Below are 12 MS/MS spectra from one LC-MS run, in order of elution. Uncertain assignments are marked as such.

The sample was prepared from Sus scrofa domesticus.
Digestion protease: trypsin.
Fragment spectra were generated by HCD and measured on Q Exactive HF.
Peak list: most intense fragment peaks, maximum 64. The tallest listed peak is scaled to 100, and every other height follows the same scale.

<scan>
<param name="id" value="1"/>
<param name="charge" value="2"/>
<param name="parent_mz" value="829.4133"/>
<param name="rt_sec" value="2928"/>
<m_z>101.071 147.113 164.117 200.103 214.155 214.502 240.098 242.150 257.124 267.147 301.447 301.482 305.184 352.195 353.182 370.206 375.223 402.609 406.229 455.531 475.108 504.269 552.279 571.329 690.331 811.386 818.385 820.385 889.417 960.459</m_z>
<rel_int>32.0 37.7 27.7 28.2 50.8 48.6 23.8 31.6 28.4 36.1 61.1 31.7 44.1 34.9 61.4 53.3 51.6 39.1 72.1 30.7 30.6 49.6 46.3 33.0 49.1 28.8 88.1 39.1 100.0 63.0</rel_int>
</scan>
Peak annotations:
101.071 → a1
147.113 → y1
200.103 → QA internal
214.155 → a2
242.150 → b2
257.124 → QQ internal
352.195 → b3-H2O
353.182 → b3-NH3
370.206 → b3
375.223 → y3
504.269 → y4
552.279 → b5-NH3
690.331 → y6
818.385 → y8
820.385 → prec-NH3^2
889.417 → y9
960.459 → y10
Leading candidate: QLQQAQAAGAGEEVEK picked at isotope +1
Chance of being right: 99%

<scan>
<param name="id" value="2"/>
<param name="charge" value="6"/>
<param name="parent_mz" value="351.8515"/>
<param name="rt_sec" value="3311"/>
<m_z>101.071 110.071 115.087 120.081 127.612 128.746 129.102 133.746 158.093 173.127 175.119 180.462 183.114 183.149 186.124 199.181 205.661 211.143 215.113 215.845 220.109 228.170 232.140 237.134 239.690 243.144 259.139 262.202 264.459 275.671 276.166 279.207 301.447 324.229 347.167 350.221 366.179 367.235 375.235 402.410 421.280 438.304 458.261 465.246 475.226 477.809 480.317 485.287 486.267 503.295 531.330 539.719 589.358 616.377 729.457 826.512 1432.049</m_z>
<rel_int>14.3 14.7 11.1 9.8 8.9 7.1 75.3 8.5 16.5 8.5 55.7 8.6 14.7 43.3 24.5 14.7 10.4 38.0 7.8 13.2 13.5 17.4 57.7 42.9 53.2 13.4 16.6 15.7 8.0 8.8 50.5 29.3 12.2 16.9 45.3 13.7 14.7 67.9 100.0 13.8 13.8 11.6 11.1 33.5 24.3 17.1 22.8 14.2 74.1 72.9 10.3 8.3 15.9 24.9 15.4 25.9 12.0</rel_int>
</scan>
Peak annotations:
101.071 → imm Q
120.081 → imm F
158.093 → b2^2
175.119 → y1
347.167 → y3
465.246 → b7^2
475.226 → y4
Leading candidate: KWIC[Carbamidomethyl]GRQIEIQFAQGDR picked at isotope +1
Chance of being right: 75%

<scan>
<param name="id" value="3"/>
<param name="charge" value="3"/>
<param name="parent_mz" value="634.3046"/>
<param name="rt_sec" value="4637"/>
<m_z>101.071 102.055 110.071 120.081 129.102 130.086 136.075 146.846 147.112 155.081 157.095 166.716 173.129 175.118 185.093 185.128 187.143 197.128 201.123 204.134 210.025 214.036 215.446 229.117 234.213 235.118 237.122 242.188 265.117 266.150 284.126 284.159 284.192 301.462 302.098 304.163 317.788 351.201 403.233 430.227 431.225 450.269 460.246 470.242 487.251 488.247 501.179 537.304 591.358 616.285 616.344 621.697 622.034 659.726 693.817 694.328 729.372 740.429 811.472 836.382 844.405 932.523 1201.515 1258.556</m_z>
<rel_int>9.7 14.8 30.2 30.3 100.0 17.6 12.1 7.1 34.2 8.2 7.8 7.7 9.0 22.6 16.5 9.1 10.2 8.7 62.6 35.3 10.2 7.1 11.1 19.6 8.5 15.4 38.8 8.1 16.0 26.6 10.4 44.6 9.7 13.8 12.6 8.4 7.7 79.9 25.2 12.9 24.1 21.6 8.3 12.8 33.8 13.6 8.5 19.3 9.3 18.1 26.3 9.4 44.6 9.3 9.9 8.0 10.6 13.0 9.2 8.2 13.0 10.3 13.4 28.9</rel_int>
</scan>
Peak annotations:
102.055 → imm E
129.102 → y1-H2O
130.086 → y1-NH3
147.112 → y1
201.123 → a2
204.134 → y2
229.117 → b2
302.098 → EGD internal
430.227 → y4
487.251 → y5
616.285 → y6
693.817 → y13^2
729.372 → y7
836.382 → y16^2
844.405 → y8
1201.515 → y11
1258.556 → y12
Leading candidate: VEGDLKGPEMDIEGPEGK picked at isotope +1
Chance of being right: 99%

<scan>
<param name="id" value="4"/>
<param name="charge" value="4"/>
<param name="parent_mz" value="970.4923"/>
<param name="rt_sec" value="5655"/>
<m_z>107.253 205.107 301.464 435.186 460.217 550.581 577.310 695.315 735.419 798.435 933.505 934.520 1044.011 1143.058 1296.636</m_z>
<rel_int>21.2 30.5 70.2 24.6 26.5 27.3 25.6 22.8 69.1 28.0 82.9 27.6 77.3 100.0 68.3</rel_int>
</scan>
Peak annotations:
460.217 → PAYQ internal
577.310 → y11-H2O^2
933.505 → y9
1044.011 → y21^2
1143.058 → y23^2
1296.636 → b12
Leading candidate: DLQQSIAREPSAPSIPTPAYQSSPAGGHTPTPPTPAPR picked at isotope +1
Chance of being right: 60%

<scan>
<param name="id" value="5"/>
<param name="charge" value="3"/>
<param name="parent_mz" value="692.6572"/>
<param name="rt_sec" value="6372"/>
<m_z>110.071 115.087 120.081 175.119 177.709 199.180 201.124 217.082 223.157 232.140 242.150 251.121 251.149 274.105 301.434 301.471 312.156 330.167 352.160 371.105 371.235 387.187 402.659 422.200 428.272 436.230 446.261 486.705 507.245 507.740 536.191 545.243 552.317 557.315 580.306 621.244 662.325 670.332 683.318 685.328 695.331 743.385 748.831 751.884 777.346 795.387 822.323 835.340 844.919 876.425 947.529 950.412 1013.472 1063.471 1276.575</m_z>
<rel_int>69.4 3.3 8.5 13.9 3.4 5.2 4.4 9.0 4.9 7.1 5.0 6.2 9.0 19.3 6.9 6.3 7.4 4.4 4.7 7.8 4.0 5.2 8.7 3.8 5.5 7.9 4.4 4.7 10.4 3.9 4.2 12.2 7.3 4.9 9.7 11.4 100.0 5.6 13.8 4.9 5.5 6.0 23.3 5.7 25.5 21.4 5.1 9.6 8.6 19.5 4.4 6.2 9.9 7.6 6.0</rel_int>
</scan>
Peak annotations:
175.119 → y1
232.140 → y2
387.187 → y9^2
507.245 → b12^2
795.387 → b9-NH3
950.412 → b24^2
1013.472 → b12
Leading candidate: AGRRAADGGGSGSGSGGGPGSGEGR picked at isotope +2
Chance of being right: 60%

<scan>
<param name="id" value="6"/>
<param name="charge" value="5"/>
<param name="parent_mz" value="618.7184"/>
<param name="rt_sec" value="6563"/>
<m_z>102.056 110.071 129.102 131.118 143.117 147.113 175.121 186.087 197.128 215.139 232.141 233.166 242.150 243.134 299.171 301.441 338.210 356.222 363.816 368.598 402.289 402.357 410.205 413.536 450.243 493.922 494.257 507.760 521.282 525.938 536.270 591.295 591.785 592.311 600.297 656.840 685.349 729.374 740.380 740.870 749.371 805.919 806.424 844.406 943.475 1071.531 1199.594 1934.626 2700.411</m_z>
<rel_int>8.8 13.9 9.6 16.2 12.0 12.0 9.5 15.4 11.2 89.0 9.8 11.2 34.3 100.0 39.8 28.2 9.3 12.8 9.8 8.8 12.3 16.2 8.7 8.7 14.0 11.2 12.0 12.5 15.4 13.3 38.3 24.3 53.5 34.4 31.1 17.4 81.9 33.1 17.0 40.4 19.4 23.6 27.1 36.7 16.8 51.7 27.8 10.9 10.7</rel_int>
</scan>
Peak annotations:
102.056 → imm E
110.071 → imm H
175.121 → y1
186.087 → QG internal
215.139 → LE-CO internal
232.141 → y2
242.150 → LQ internal
243.134 → LE internal
299.171 → LQG internal
450.243 → y4
507.760 → y10^2
521.282 → y5
536.270 → y11^2
591.295 → y12-H2O^2
591.785 → y12-NH3^2
592.311 → y6
600.297 → y12^2
656.840 → y13^2
685.349 → y14^2
729.374 → y7
740.380 → y15-H2O^2
740.870 → y15-NH3^2
749.371 → y15^2
805.919 → y16^2
806.424 → y16^2 iso1
844.406 → y8
943.475 → y9
1071.531 → y11
1199.594 → y12
Leading candidate: ALLGYADNQC[Carbamidomethyl]KLELQGIQGAVDHAAAFGR picked at isotope +3
Chance of being right: 95%

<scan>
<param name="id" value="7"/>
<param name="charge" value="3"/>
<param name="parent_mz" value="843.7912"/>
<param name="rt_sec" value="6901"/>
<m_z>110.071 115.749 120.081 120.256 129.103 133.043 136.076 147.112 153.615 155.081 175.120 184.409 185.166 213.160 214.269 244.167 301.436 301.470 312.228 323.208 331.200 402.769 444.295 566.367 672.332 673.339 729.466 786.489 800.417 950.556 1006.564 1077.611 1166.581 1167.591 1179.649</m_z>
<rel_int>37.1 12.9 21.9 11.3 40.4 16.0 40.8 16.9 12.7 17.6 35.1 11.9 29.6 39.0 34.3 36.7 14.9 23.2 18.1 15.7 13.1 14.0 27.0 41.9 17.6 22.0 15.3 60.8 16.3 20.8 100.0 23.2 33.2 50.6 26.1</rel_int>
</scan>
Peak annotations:
110.071 → imm H
133.043 → imm C(cam)
136.076 → imm Y
175.120 → y1
185.166 → a2
213.160 → b2
312.228 → b3
323.208 → b6-H2O^2
444.295 → y4
729.466 → y7
786.489 → y8
1006.564 → y10
1077.611 → y11
1167.591 → b11
Leading candidate: VIVLTHC[Carbamidomethyl]N[Deamidated]TGALATAGYGTALGVIR
Chance of being right: 75%
Lower-ranked matches: VIVLTHC[Carbamidomethyl]NTGALATAGYGTALGVIR picked at isotope +1 15%
Either deamidation, or the instrument picked a heavier isotope.

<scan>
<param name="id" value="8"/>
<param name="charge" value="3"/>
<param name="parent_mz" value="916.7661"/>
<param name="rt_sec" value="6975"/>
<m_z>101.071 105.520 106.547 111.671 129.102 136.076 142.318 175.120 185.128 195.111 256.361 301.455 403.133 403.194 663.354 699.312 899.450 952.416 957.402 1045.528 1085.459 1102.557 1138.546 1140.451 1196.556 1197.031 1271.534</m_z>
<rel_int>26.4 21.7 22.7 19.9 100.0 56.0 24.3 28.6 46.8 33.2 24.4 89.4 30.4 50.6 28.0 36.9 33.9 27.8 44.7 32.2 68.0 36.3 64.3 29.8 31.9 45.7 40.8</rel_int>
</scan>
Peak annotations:
101.071 → imm Q
136.076 → imm Y
175.120 → y1
699.312 → y5
952.416 → y14^2
957.402 → y7
1085.459 → y8
1196.556 → b19-H2O^2
1197.031 → b19-NH3^2
1271.534 → y9
Leading candidate: KVQPYLDDFQNKWQEEMETYR picked at isotope +1
Chance of being right: 90%

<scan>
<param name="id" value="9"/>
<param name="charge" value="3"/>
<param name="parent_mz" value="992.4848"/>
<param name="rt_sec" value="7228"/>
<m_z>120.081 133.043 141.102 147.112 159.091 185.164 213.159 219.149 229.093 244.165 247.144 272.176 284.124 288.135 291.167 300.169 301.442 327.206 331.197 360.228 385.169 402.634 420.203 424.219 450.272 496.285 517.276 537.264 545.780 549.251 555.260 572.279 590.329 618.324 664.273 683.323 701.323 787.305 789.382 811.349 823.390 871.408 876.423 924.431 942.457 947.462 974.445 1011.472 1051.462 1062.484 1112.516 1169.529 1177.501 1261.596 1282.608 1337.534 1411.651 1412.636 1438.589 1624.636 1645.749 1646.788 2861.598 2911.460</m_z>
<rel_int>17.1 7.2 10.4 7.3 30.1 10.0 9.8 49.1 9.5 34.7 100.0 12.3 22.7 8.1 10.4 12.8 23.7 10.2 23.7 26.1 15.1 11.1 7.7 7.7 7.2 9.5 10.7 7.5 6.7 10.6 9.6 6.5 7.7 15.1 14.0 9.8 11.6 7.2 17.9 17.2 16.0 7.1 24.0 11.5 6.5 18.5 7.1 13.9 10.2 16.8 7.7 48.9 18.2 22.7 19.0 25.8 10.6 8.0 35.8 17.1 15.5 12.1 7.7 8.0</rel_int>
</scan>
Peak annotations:
120.081 → imm F
147.112 → y1
424.219 → b5-H2O
450.272 → y4
683.323 → b8-H2O
823.390 → y15^2
871.408 → y16-NH3^2
942.457 → y18-NH3^2
974.445 → b11
1051.462 → y9
1261.596 → y11
1645.749 → y15
Leading candidate: ATTPASTAASDVAAIPADTPLNEDNEGFVK picked at isotope +2
Chance of being right: 60%

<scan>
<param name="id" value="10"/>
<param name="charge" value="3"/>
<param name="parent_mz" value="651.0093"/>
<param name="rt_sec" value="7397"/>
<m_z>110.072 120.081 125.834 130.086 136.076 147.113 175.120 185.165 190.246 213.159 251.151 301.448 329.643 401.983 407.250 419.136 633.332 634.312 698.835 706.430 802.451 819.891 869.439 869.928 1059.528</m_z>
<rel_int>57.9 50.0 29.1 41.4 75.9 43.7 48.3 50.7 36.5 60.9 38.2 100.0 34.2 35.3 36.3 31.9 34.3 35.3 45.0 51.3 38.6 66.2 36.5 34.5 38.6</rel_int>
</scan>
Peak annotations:
120.081 → imm F
175.120 → y1
185.165 → a2
213.159 → b2
698.835 → y13^2
802.451 → y7
819.891 → y15^2
869.439 → y16^2
Leading candidate: VLVLEMFSGGDAASLERR picked at isotope +1
Chance of being right: 90%

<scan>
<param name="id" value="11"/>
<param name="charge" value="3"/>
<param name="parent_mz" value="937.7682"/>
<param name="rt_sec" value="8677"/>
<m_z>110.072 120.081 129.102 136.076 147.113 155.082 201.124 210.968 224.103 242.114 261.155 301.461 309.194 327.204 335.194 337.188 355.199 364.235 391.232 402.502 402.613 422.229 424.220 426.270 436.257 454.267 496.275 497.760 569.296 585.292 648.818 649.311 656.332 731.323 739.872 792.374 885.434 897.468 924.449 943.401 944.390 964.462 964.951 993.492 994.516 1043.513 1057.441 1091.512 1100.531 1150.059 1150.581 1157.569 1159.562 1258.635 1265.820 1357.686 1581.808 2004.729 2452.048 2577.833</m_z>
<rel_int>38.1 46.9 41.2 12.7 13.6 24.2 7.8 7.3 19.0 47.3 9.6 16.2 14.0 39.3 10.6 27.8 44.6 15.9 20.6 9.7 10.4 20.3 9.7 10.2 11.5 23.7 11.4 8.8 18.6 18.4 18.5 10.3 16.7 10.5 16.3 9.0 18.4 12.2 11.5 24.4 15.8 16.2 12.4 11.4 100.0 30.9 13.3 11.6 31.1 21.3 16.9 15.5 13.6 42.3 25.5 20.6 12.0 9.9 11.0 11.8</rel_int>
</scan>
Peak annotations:
110.072 → imm H
120.081 → imm F
129.102 → y1-H2O
136.076 → imm Y
147.113 → y1
261.155 → y2
364.235 → b3
424.220 → y3
731.323 → y5
924.449 → b8
943.401 → y7
1057.441 → y8
Leading candidate: IHIMPSMNPDGFEAVLNPDC[Carbamidomethyl]FYNK picked at isotope +2
Chance of being right: 90%

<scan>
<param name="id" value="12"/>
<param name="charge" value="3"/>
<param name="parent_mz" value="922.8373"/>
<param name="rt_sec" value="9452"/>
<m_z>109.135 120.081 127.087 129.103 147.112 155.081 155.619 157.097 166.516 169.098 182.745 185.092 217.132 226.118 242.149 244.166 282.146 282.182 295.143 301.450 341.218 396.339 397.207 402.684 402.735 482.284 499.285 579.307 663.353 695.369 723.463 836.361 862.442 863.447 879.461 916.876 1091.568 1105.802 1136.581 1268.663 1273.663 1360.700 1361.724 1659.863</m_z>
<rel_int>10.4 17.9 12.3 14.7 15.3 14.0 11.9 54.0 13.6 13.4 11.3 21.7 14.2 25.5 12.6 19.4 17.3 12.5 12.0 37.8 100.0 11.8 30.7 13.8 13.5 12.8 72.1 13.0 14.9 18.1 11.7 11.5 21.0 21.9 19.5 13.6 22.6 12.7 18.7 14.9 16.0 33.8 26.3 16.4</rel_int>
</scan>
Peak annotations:
127.087 → a2
129.103 → y1-H2O
147.112 → y1
155.081 → b2
242.149 → AGL internal
282.182 → LPA internal
397.207 → PALD internal
499.285 → y5
695.369 → b8
1091.568 → b12
1273.663 → b14-H2O
Leading candidate: GPGEAGLLPALDLSIPQLSLDAHPPTGK picked at isotope +2
Chance of being right: 90%